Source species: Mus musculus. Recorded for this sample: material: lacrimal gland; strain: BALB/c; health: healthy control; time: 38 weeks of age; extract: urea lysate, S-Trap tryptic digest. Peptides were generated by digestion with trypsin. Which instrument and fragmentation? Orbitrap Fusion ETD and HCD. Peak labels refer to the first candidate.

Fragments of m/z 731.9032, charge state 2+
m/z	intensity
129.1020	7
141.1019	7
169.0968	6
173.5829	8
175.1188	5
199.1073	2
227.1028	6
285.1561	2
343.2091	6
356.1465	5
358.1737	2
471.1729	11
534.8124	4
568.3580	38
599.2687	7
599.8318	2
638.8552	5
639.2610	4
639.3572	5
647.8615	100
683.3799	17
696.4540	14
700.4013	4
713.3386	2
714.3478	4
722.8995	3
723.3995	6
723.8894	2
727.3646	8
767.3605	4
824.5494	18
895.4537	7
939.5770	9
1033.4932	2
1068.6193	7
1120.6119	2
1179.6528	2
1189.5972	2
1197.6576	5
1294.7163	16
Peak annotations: 175.1188 is y1; 343.2091 is y3; 568.3580 is y5; 696.4540 is y6; 824.5494 is y7; 939.5770 is y8; 1068.6193 is y9; 534.8124 is y9++; 1197.6576 is y10; 1294.7163 is y11; 647.8615 is y11++; 683.3799 is y12++; 169.0968 is b2; 639.2610 is b6; 767.3605 is b7; 895.4537 is b8; 1120.6119 is b10; 1179.6528 is y10-H2O; 638.8552 is y11-H2O++; 141.1019 is a2; 722.8995 is precursor-H2O++; 723.3995 is precursor-NH3++; 199.1073 is int(PE-CO); 227.1028 is int(PE); 356.1465 is int(PEE); 471.1729 is int(PEED); 599.2687 is int(PEEDK); 727.3646 is int(PEEDKK); 639.3572 is y11-H2O++ isotope
Interpretation: PAPEEDKKPKPAR
Conf.: high
PTMs: none | Chemical formula: C64H107N19O20 | Monoisotopic mass: 1461.7940 Da | Explained intensity: 90% | Backbone bonds with an ion: 10 of 12 | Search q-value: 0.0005 | Observed mass: 1461.792 Da | Peptide ends: one end was not made by the enzyme | Residues the ladder does not order: P9-K10, P11-A12